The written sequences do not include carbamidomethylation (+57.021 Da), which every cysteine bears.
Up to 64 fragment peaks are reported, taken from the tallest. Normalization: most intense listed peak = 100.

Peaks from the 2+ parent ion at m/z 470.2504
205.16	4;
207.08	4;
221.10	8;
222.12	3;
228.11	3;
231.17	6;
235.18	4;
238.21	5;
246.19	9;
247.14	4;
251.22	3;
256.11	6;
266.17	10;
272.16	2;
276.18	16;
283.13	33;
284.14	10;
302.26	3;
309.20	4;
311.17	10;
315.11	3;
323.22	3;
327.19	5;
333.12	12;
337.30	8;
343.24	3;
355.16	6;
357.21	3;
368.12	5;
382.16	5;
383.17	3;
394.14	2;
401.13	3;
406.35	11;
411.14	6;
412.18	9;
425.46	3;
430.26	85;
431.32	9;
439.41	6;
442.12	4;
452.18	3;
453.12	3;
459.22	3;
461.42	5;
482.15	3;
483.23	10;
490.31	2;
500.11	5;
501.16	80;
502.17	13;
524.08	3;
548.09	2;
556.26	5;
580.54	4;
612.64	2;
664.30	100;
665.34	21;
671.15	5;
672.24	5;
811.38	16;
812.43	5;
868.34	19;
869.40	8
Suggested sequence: AGFYAPSVK (0.99)
PTMs: none
Chemical formula: C45H66N10O12
Precursor error: +0.1 ppm
Cleavages seen: 7 of 8
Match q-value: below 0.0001
Source protein: Polyketide synthase PksN (pksN, O31782)
Protein positions: 1363-1371
Peak identities:
664.30: y6
430.26: y4
501.16: y5
665.34: y6 13C
868.34: y8
276.18: b3
811.38: y7
502.17: y5 13C
333.12: y3
406.35: y7 2+
483.23: y5-H2O
246.19: y2
412.18: y4-H2O
431.32: y4 13C
869.40: y8 13C
812.43: y7 13C
228.11: y2-H2O
315.11: y3-H2O

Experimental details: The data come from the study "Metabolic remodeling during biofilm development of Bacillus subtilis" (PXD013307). The sample originates from Bacillus subtilis subsp. subtilis NCIB 3610 = ATCC 6051 = DSM 10. Sample details: strain: NCIB 3610; material: pellicle biofilm cells; time: 28 h. The peptides come from proteins digested with trypsin. Fragmentation was done with HCD. MS2 resolution: low (0.5 m/z tolerance).